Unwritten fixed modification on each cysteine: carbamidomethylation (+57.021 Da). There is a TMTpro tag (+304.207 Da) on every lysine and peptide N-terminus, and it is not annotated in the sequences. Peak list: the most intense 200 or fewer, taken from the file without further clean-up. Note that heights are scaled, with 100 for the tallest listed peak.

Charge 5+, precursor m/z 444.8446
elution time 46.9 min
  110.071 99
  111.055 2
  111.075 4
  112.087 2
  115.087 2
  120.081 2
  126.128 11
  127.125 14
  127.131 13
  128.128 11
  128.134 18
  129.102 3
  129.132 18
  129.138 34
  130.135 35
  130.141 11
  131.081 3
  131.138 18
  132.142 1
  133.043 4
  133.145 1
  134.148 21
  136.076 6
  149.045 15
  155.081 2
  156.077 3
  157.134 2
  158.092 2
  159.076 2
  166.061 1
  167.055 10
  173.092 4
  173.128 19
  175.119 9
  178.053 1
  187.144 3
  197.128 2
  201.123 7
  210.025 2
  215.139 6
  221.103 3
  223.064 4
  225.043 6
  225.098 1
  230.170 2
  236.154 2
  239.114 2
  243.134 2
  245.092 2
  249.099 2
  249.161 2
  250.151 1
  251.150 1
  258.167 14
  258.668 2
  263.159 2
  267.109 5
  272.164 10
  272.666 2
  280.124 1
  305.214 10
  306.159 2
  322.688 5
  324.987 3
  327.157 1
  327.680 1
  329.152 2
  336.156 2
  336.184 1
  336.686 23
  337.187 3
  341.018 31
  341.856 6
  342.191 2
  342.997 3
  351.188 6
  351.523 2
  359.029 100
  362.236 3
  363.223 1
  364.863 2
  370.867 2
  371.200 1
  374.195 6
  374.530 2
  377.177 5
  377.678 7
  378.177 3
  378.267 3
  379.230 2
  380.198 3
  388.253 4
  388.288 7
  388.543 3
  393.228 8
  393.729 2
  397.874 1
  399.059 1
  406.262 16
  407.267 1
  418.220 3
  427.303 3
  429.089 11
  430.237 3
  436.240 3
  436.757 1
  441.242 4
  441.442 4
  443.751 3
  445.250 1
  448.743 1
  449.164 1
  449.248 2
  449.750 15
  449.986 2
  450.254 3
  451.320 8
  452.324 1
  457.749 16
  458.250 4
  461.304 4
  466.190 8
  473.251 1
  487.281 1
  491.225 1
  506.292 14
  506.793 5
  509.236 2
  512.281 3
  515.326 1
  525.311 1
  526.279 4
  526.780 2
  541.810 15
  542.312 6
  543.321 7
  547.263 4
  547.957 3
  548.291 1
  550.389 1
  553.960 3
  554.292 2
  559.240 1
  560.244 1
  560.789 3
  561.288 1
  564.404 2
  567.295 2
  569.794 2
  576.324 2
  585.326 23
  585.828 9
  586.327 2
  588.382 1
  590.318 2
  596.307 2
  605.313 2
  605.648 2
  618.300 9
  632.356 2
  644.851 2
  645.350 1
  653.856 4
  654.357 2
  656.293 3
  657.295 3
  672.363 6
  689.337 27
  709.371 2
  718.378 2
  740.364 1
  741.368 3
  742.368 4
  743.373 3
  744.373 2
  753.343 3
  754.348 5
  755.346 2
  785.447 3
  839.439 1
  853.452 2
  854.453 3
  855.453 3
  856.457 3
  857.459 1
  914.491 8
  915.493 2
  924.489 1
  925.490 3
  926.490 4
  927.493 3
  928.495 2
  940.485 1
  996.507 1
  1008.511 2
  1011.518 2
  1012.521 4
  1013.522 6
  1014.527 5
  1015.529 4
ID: THELEHSAIKCMR [secure, 99%]
Modified residues: only the fixed ones
Molecular formula: C82[13C]14H160N24[15N]4O27S2
Precursor error: +3.0 ppm
Intensity explained: 55%
Bonds covered: 12 of 12
Source protein: Phosphorylase b kinase regulatory subunit beta (Phkb, Q7TSH2)
Protein's organism: Mus musculus
Precursor neutral mass: 2219.187 Da
Residues the ladder does not order: none
Fragment matches:
110.071,imm. H
111.075,imm. H M+1
112.087,imm. R-NH3
126.128,tag reporter
127.125,tag reporter
127.131,tag reporter
128.128,tag reporter
128.134,tag reporter
129.132,tag reporter
129.138,tag reporter
130.135,tag reporter
130.141,tag reporter
131.081,int SA-CO
131.138,tag reporter
132.142,tag reporter
133.043,imm. C(cam)
133.145,tag reporter
134.148,tag reporter
158.092,y1-NH3
159.076,int SA
175.119,y1
215.139,int EL-CO
225.098,int HS
239.114,int HE-CO
243.134,int EL
249.099,int HE-H2O
263.159,b2-H2O++
267.109,int HE
272.164,b2++
272.666,b2++ M+1
305.214,cleaved tag
306.159,y2
327.680,b3-H2O++
336.686,b3++
337.187,b3++ M+1
351.188,b6+++
351.523,b6+++ M+1
378.267,a1
380.198,b7+++
393.228,b4++
393.729,b4++ M+1
406.262,b1
407.267,b1 M+1
436.240,y8+++
441.242,precursor-H2O^5
441.442,precursor-NH3^5
448.743,b5-H2O++
449.164,y3-NH3
449.248,b5-H2O++ M+1
449.750,y4++
450.254,y4++ M+1
457.749,b5++
458.250,b5++ M+1
466.190,y3
506.292,y5++
506.793,y5++ M+1
509.236,int HELE
515.326,a2
525.311,b2-H2O
526.279,b6++
526.780,b6++ M+1
541.810,y6++
542.312,y6++ M+1
543.321,b2
560.789,b7-H2O++
561.288,b7-H2O++ M+1
569.794,b7++
576.324,y7-H2O++
585.326,y7++
585.828,y7++ M+1
586.327,y7++ M+2
596.307,b8-H2O++
605.313,b8++
644.851,y8-H2O++
645.350,y8-H2O++ M+1
653.856,y8++
654.357,y8++ M+1
672.363,b3
709.371,y9-H2O++
718.378,y9++
785.447,b4
839.439,y11++
914.491,b5
915.493,b5 M+1

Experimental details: Species listed for the study: Acyrthosiphon pisum and Mus musculus. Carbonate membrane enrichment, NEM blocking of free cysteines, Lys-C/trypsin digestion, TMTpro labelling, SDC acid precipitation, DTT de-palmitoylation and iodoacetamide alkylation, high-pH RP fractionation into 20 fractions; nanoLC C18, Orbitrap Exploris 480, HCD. The sample: material: tissue membrane protein fraction (pooled TMT mix of six tissues); tmt channels: kidney, heart, brain, liver, brown adipose tissue, white adipose tissue (2 replicates each), tissue mixture; extract: SDC-ACE enriched de-palmitoylated peptides; method: TMTpro labelling, high pH RP fractionation, Orbitrap Exploris 480, HCD; fraction: high pH fraction 05. Proteins were digested with trypsin. Precursors were fragmented using HCD.